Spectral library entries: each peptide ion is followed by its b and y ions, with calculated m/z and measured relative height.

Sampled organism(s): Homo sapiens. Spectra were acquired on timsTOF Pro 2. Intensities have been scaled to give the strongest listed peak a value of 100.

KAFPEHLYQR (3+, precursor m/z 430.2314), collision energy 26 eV
287.155,9.7 b5^2
303.178,10.6 y2
347.208,9.5 b3
355.685,18.1 b6^2
358.696,26.1 y5^2
423.217,18.1 y6^2
444.261,5.8 b4
466.241,92.7 y3
471.743,100.0 y7^2
545.277,68.8 y8^2
573.303,29.9 b5
579.325,94.2 y4
580.796,22.6 y9^2
710.362,11.1 b6
716.384,35.4 y5
823.446,11.1 b7
845.426,20.8 y6
942.479,41.4 y7

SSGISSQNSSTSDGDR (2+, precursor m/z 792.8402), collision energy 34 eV
462.194,100.0 y4
650.274,30.1 y6
761.342,54.8 b8
824.338,80.8 y8
938.381,39.7 y9
1240.504,32.9 y12
1410.562,46.6 b15

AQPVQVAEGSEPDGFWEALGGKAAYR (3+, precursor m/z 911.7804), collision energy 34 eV
524.283,85.1 b5
623.351,85.1 b6
665.373,100.0 y6
722.394,44.8 y7
819.407,64.4 y15^2
823.431,60.9 b8
880.452,11.5 b9
955.955,48.3 y18^2
1035.558,14.9 y10
1055.995,26.4 y20^2
1105.529,68.9 y21^2
1169.559,71.2 y22^2
1267.619,42.5 y24^2

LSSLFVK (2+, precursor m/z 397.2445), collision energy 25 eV
201.123,42.8 b2
246.181,21.4 y2
288.155,19.8 b3
393.250,21.4 y3
506.334,18.2 y4
593.366,46.7 y5
680.398,100.0 y6

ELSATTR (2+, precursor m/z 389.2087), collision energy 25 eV
243.134,11.9 b2
276.167,24.1 y2
377.214,38.7 y3
448.251,38.1 y4
502.251,6.1 b5
535.283,100.0 y5
648.367,12.3 y6

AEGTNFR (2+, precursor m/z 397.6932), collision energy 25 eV
258.108,4.6 b3
322.187,8.0 y2
436.230,5.5 y3
537.278,3.3 y4
594.299,100.0 y5
723.342,11.8 y6

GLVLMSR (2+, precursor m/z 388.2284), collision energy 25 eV
175.119,5.8 y1
262.151,8.7 y2
270.181,8.9 b3
393.191,52.0 y3
506.276,100.0 y4
605.344,77.2 y5

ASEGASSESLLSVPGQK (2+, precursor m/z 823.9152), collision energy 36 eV
332.193,56.7 y3
345.140,33.1 b4
416.178,23.6 b5
429.246,77.1 y4
503.210,38.6 b6
528.314,15.7 y5
590.242,31.5 b7
615.346,100.0 y6
719.284,26.8 b8
728.430,19.7 y7
806.316,46.5 b9
841.514,37.8 y8
928.546,11.8 y9
1032.484,37.0 b11
1057.589,22.8 y10
1144.621,20.5 y11
1218.585,7.9 b13
1231.653,53.6 y12
1500.718,28.3 b16